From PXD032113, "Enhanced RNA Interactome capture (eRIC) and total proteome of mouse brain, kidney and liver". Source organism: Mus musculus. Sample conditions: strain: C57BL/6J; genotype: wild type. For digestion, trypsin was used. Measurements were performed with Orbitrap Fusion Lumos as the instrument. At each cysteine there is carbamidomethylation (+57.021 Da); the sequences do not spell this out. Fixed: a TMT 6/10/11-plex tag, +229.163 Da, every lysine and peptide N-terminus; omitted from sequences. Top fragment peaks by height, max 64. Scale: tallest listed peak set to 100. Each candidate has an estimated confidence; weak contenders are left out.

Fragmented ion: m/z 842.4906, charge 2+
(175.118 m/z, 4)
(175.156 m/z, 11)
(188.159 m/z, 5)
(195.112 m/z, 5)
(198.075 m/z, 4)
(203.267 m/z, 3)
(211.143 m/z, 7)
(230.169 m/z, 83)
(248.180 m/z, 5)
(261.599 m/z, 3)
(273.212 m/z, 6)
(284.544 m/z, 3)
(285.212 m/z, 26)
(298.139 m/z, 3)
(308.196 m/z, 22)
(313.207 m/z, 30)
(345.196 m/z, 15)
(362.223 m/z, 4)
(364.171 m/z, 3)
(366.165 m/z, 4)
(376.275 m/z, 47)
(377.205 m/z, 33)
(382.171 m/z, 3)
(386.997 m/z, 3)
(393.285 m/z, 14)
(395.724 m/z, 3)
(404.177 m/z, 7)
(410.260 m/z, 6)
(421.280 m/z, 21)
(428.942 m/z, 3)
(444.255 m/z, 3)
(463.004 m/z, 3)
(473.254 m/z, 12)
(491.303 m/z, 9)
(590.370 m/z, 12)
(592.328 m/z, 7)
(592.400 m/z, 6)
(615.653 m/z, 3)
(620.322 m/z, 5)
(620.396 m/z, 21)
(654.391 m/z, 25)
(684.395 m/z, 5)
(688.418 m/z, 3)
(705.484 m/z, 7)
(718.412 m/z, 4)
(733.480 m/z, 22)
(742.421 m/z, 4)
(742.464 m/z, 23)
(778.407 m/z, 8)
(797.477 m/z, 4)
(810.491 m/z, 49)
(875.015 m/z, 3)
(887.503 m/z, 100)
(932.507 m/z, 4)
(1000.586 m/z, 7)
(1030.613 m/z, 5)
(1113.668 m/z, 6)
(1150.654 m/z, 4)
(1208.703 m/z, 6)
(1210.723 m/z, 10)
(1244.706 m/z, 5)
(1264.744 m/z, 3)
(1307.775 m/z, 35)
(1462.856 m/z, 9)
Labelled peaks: y(6) 887.503, intact tag 230.169, parent-CH4SO 2+ 810.491, y(1) 376.275, y(10) 1307.775, b(1) 377.205, y(10) 2+ 654.391, internal PPL 308.196, b(5)-CH4SO 733.480, internal PPLI 421.280, b(4)-CH4SO 620.396, y(3) 590.370, y(9) 1210.723, y(2) 491.303, y(7) 1000.586, b(2)-CH4SO 410.260, y(8) 1113.668, b(10)-CH4SO 1244.706, b(4) 684.395, b(8)-CH4SO 1030.613, b(5) 797.477, y(5) 2+ 395.724, internal PAE 298.139, y(6) 2+ 444.255
Peptide candidates:
* M(ox)PPLIPAEVDK 0.99
Precursor mass error: -1.0 ppm
Backbone bonds with an ion: 9 of 10
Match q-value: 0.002
From protein: Microtubule-actin cross-linking factor 1, isoforms 6/7 (Macf1, Q69ZZ9)
Protein positions: 1835-1845
Taxon: Mus musculus
Observed mass: 1682.967 Da
Order taken from the database: A7-E8